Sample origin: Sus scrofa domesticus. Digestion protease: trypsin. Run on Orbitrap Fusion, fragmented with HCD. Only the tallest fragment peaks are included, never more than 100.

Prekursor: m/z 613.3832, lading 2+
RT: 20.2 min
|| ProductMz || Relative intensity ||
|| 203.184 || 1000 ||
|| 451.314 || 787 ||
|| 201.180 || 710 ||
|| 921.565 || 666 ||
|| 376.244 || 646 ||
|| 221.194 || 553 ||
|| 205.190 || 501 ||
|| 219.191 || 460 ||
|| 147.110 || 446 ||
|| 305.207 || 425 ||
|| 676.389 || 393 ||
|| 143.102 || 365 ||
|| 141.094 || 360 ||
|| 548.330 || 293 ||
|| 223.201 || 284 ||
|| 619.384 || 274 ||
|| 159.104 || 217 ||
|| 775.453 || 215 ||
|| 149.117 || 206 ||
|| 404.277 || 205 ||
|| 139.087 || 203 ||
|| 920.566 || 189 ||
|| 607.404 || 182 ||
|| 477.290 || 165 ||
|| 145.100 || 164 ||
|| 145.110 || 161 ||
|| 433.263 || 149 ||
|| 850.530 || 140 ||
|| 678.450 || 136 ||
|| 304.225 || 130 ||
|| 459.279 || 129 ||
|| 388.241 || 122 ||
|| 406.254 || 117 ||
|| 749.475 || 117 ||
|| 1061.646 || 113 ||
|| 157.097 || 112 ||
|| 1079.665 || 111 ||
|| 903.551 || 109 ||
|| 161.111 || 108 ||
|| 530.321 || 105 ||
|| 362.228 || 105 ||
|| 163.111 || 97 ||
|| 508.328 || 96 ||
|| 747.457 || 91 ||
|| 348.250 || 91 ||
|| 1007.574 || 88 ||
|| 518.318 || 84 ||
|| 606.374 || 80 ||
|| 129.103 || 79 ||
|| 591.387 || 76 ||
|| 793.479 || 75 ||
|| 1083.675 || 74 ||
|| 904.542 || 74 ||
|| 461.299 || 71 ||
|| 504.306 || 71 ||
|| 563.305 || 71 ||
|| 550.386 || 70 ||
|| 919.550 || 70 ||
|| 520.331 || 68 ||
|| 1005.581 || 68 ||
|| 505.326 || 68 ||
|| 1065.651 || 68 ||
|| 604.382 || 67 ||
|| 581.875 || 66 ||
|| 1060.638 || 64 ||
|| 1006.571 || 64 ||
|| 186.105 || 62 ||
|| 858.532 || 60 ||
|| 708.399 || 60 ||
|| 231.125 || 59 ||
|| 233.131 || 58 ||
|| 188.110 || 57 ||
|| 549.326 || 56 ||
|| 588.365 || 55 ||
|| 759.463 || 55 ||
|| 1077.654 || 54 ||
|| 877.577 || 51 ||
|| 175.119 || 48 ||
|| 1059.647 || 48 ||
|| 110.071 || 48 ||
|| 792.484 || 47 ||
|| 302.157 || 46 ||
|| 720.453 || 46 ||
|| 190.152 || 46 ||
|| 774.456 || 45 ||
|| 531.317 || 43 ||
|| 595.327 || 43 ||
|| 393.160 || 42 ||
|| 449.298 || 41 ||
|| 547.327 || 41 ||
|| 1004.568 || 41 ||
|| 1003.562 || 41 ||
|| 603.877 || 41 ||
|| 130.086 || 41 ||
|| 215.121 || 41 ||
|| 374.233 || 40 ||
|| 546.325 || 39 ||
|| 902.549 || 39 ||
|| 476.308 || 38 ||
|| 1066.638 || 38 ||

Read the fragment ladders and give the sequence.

A neutral mass of 1224.752 Da follows from the precursor at m/z 613.3832 with charge 2+.

y ions, from the C-terminus, starting at water plus a proton (19.018):
y1 451.314: +432.296 = K(+304.21)
y2 550.386: +99.072 = V
y3 607.404: +57.018 = G
y4 678.450: +71.046 = A
y5 749.475: +71.025 = A
y6 850.530: +101.055 = T
Beyond the last y ion, up to the whole peptide (MH+): 375.23 = A with the terminal +304.21

Starting from a proton (1.007), the b series reads from the N-terminus:
b1 376.244: +375.237 = A with the terminal +304.21
b2 477.290: +101.046 = T
b3 548.330: +71.040 = A
b4 619.384: +71.054 = A
b5 676.389: +57.005 = G
b6 775.453: +99.064 = V
Delta mass, final b ion to full peptide (MH+ minus water): 432.30 = K(+304.21)

Answer: the peptide is [iTRAQ8plex]-ATAAGVK[iTRAQ8plex], with calculated mass 1224.765 Da.

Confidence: very strong, 99%
Interpreted peaks:
348.25	a(1)
376.24	b(1)
449.30	a(2)
451.31	y(1)
459.28	b(2)-H2O
477.29	b(2)
520.33	a(3)
530.32	b(3)-H2O
548.33	b(3)
550.39	y(2)
604.38	precursor-H2O^2
607.40	y(3)
619.38	b(4)
676.39	b(5)
678.45	y(4)
747.46	a(6)
749.48	y(5)
775.45	b(6)
850.53	y(6)